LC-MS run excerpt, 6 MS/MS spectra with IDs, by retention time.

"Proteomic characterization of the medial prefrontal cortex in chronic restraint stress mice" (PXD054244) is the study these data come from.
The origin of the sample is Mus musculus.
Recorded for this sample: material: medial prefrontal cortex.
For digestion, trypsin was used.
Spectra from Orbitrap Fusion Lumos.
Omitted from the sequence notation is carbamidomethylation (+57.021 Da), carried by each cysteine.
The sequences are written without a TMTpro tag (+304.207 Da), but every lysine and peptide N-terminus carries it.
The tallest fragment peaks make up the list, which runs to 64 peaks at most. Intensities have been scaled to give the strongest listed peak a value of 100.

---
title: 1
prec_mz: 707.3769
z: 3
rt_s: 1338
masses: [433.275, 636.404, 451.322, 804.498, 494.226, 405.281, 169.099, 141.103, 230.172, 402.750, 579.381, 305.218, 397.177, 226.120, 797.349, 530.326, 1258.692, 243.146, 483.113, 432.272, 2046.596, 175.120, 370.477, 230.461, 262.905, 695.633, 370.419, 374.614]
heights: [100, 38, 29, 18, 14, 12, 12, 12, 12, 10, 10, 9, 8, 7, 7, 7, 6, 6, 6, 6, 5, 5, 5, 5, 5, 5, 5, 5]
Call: QPPPSDSSESPAGQK
Reliability: 90%
Source protein: Sorbin and SH3 domain-containing protein 1 (Sorbs1, Q62417); Organism: Mus musculus; Order not fixed by the main ion series: P3-S10, P11-A12
Explained peaks:
m/z 433.275: b1
m/z 636.404: y3
m/z 451.322: y1
m/z 804.498: y5
m/z 494.226: internal-PPPSD
m/z 405.281: a1
m/z 169.099: internal-PA
m/z 141.103: internal-PA-CO
m/z 402.750: y5(2+)
m/z 579.381: y2
m/z 305.218: tag ion
m/z 226.120: internal-PAG
m/z 530.326: b2

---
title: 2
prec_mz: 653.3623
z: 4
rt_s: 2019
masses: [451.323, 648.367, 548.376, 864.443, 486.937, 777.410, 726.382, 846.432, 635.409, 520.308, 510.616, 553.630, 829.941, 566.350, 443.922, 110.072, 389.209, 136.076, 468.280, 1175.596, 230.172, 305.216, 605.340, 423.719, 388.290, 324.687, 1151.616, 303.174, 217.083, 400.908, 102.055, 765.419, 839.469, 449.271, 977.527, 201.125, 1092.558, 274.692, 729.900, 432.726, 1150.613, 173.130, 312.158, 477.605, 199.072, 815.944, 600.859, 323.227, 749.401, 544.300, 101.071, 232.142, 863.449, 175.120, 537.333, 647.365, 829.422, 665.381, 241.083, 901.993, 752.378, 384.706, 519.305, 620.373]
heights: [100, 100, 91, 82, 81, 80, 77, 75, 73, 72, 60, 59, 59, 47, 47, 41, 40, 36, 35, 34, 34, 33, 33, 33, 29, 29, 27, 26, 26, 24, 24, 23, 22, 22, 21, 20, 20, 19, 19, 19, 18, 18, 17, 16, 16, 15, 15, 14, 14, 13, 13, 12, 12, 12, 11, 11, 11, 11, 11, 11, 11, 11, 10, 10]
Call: YHYKEEAEIICDK
Reliability: 99%
Source protein: N-acylneuraminate-9-phosphatase (Nanp, Q9CPT3); Organism: Mus musculus; Order not fixed by the main ion series: none
Explained peaks:
m/z 451.323: y1
m/z 486.937: b6(3+)
m/z 726.382: y3
m/z 510.616: b7(3+)
m/z 553.630: b8(3+)
m/z 829.941: b8(2+)
m/z 566.350: y2
m/z 443.922: b5(3+)
m/z 110.072: imm(H)
m/z 136.076: imm(Y)
m/z 468.280: b1
m/z 305.216: tag ion
m/z 605.340: b2
m/z 303.174: b2(2+)
m/z 400.908: b4(3+)
m/z 102.055: imm(E)
m/z 765.419: b7(2+)
m/z 839.469: y4
m/z 729.900: b6(2+)
m/z 600.859: b4(2+)
m/z 665.381: b5(2+)
m/z 384.706: b3(2+)

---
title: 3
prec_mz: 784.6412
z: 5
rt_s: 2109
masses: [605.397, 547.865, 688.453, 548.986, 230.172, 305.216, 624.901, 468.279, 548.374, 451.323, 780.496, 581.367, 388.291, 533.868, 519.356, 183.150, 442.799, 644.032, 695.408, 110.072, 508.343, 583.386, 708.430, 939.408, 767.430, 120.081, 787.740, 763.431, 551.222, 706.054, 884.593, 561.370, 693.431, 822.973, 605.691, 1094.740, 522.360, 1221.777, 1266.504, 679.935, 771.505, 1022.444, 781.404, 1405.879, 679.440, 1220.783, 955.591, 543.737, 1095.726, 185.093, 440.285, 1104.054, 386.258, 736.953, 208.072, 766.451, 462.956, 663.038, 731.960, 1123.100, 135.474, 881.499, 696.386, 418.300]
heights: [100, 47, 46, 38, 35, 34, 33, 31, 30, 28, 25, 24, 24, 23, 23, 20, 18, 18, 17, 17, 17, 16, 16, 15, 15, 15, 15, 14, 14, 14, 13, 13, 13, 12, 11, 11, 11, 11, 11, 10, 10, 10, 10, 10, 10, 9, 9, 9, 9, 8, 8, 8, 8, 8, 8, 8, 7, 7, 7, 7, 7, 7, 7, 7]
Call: KFPIPGHSGDLGDGEEDPSPIQKPGK
Reliability: 99%
Source protein: Glutamate receptor-interacting protein 1 (Grip1, Q925T6); Organism: Mus musculus; Order not fixed by the main ion series: K1-F2, P3-I4, P5-G6, G9-D10, L11-G12, P20-I21
Explained peaks:
m/z 605.397: y3
m/z 547.865: b4(2+)
m/z 688.453: y7(2+)
m/z 548.986: b10(3+)
m/z 305.216: tag ion
m/z 624.901: b6(2+)
m/z 451.323: y1
m/z 780.496: y9(2+)
m/z 519.356: y4(2+)
m/z 442.799: b2(2+)
m/z 644.032: b13(3+)
m/z 110.072: imm(H)
m/z 508.343: y2
m/z 583.386: y5(2+)
m/z 120.081: imm(F)
m/z 551.222: internal-PGHSGD
m/z 706.054: b15(3+)
m/z 884.593: b2
m/z 561.370: internal-QK
m/z 693.431: b7(2+)
m/z 822.973: b10(2+)
m/z 605.691: b12(3+)
m/z 1094.740: b4
m/z 679.935: y7-NH3(2+)
m/z 771.505: internal-PIQK
m/z 955.591: internal-PSPIQK
m/z 185.093: internal-PS
m/z 736.953: b8(2+)
m/z 663.038: b14(3+)
m/z 731.960: y8(2+)
m/z 1123.100: b16(2+)

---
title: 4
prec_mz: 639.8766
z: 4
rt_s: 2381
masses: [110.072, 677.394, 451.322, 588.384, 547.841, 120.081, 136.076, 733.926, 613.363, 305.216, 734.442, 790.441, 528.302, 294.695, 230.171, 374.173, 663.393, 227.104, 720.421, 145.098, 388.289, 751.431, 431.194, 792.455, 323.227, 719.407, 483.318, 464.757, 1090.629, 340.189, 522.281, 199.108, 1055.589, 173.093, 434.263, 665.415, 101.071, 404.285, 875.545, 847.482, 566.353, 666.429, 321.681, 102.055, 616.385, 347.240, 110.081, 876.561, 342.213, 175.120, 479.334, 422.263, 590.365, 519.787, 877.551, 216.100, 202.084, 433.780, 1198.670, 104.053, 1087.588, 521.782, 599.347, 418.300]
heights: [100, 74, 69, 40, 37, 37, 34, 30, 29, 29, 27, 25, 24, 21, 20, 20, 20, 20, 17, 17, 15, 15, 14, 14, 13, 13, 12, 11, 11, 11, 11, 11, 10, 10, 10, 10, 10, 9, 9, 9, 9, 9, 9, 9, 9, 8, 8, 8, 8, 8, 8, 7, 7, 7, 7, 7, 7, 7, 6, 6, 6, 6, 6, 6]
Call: EKVEMQLPELYHK
Reliability: 99%
Source protein: Voltage-gated potassium channel subunit beta-3 (Kcnab3, P97382); Organism: Mus musculus; Order not fixed by the main ion series: P8-Y11
Explained peaks:
m/z 110.072: imm(H)
m/z 677.394: b6(2+)
m/z 451.322: y1
m/z 588.384: y2
m/z 547.841: b4(2+)
m/z 136.076: imm(Y)
m/z 733.926: b7(2+)
m/z 613.363: b5(2+)
m/z 305.216: tag ion
m/z 294.695: y2(2+)
m/z 227.104: internal-PE
m/z 483.318: b3(2+)
m/z 1090.629: y6
m/z 340.189: internal-LPE
m/z 199.108: internal-PE-CO
m/z 434.263: b1
m/z 101.071: imm(Q)
m/z 102.055: imm(E)
m/z 433.780: b2(2+)
m/z 104.053: imm(M)

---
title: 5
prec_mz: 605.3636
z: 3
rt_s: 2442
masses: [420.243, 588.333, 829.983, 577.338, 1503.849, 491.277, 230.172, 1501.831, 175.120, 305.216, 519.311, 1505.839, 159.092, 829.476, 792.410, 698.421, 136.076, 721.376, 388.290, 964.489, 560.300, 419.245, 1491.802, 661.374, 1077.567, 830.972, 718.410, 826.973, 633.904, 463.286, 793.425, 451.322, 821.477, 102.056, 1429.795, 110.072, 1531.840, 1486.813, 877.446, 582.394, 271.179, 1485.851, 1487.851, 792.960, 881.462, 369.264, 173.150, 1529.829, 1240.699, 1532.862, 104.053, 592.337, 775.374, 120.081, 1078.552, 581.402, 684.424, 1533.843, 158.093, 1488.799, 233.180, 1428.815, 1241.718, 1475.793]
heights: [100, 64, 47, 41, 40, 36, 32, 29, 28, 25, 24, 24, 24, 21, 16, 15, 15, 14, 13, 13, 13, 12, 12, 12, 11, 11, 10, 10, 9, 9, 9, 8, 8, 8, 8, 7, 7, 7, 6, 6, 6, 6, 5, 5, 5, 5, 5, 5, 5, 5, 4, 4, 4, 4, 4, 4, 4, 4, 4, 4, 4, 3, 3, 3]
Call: KISSELEMLR
Reliability: 90%
Source protein: Leucine zipper protein 1 (Luzp1, Q8R4U7); Organism: Mus musculus; Order not fixed by the main ion series: S4-E5, M8-L9
Explained peaks:
m/z 175.120: y1
m/z 305.216: tag ion
m/z 698.421: b7(2+)
m/z 964.489: y8
m/z 419.245: y3
m/z 661.374: y5
m/z 1077.567: y9
m/z 633.904: b6(2+)
m/z 102.056: imm(E)
m/z 877.446: y7
m/z 271.179: y2-NH3
m/z 369.264: b1(2+)
m/z 104.053: imm(M)
m/z 158.093: y1-NH3

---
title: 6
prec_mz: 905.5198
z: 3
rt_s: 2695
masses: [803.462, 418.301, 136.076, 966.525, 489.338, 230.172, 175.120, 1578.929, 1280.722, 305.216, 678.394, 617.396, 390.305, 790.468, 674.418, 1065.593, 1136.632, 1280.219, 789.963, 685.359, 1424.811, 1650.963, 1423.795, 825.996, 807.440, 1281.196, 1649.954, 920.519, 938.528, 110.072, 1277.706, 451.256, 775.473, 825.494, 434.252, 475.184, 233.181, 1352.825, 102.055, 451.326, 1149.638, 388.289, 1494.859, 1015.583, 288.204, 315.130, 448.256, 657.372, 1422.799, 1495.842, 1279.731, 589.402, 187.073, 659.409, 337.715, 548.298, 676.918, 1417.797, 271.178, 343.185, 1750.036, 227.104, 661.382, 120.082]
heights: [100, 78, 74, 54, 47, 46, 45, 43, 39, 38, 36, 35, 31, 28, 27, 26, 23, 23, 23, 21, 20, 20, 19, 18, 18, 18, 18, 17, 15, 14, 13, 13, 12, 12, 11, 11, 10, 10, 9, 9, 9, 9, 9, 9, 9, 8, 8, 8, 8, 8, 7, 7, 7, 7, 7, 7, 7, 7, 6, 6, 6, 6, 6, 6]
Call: LAQGEYVAPEKIENIYIR
Reliability: 99%
Source protein: Long-chain-fatty-acid--CoA ligase 6 (Acsl6, Q91WC3); Organism: Mus musculus; Order not fixed by the main ion series: P9-E10, N14-Y16
Explained peaks:
m/z 803.462: b5
m/z 418.301: b1
m/z 136.076: imm(Y)
m/z 966.525: b6
m/z 489.338: b2
m/z 175.120: y1
m/z 1578.929: y10
m/z 305.216: tag ion
m/z 678.394: y5
m/z 617.396: b3
m/z 390.305: a1
m/z 790.468: y10(2+)+i
m/z 674.418: b4
m/z 1065.593: b7
m/z 1136.632: b8
m/z 789.963: y10(2+)
m/z 1650.963: y11+i
m/z 807.440: y6
m/z 1649.954: y11
m/z 920.519: y7
m/z 938.528: a6
m/z 1352.825: y8
m/z 102.055: imm(E)
m/z 1015.583: internal-PEKIEN
m/z 288.204: y2
m/z 315.130: internal-QGE
m/z 589.402: a3
m/z 187.073: internal-GE
m/z 659.409: internal-PEK
m/z 676.918: y8(2+)
m/z 271.178: y2-NH3
m/z 227.104: internal-PE